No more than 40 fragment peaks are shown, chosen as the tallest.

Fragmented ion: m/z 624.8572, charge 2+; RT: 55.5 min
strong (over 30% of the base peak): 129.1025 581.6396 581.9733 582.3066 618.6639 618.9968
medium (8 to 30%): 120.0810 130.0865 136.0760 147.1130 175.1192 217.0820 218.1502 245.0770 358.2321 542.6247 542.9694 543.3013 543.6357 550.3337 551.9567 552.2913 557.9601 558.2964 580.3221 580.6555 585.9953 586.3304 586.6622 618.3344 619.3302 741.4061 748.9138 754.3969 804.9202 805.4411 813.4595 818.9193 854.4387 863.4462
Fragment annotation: 175.1192 [y(1) +R], 358.2321 [y(6)^2+], 813.4595 [y(7)-NH3], 580.3221 [y(10)-H2O^2+], 120.0810 [imm(F)]
Candidates:
* ASFLDRVALTR, 60%
Neutral mass: 1247.700 Da

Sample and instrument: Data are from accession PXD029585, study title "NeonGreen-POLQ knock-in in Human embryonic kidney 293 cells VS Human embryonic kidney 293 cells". The specimen is from Homo sapiens. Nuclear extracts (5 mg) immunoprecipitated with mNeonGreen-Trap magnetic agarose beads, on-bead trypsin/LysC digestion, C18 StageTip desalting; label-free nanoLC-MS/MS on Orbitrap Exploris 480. Recorded for this sample: strain: HEK-293T; material: nuclear extract; extract: mNeonGreen-Trap immunoprecipitation. Digestion of the proteins employed trypsin. Acquisition: HCD on Orbitrap Exploris 480.